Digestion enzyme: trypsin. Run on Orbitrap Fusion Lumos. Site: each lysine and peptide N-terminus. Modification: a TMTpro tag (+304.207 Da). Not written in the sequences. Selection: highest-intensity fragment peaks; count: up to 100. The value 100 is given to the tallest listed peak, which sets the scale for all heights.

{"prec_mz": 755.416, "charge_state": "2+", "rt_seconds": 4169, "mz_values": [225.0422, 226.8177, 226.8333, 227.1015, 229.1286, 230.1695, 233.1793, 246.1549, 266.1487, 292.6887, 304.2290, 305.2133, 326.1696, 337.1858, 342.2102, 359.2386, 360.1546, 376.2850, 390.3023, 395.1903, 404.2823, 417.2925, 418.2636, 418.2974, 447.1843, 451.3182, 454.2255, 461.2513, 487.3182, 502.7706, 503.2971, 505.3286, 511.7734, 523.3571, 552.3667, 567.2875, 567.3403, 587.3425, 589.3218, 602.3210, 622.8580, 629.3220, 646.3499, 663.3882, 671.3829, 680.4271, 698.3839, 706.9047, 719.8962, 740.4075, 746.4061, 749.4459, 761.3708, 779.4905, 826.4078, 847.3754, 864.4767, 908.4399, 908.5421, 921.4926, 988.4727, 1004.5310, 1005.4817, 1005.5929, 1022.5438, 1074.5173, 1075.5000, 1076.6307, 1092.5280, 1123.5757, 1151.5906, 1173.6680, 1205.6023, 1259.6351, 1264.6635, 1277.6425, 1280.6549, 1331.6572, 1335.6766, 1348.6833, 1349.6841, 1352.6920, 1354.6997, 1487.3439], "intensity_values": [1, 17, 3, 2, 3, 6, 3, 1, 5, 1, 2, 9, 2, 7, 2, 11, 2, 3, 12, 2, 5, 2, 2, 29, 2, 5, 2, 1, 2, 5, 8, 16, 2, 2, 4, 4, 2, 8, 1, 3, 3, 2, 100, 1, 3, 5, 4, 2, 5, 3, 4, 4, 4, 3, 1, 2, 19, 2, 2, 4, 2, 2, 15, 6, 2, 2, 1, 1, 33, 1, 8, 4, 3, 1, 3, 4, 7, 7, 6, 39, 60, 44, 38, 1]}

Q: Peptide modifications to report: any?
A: The answer is no.

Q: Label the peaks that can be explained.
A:
229.1286 y2-NH3
246.1549 y2
305.2133 cleaved tag
342.2102 y3-NH3
359.2386 y3
360.1546 int. PFD
390.3023 a1
418.2974 b1
447.1843 int. SPFD
487.3182 b2-H2O
505.3286 b2
589.3218 y5
629.3220 y6-NH3
646.3499 y6
746.4061 precursor-H2O^2
749.4459 b4
761.3708 y7
864.4767 b5
908.4399 y8
921.4926 b6
988.4727 y9-NH3
1004.5310 b7-H2O
1005.4817 y9
1022.5438 b7
1074.5173 y10-H2O
1075.5000 y10-NH3
1092.5280 y10
1151.5906 b8
1264.6635 b9

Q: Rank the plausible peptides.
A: ISPFDGTELAR
Confidence in the match: very high, 99%

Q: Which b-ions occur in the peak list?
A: b1, b2, b4, b5, b6, b7, b8 and b9.

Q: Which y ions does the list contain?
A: y2, y3, y5, y6, y7, y8, y9 and y10.

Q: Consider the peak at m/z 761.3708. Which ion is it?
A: You are looking at y7 at m/z 761.3708, which corresponds to the last 7 residues (DGTELAR), charge 1+.

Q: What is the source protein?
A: 2-hydroxymuconic semialdehyde dehydrogenase (Bd0581, Q6MQ98), residues 23 to 33.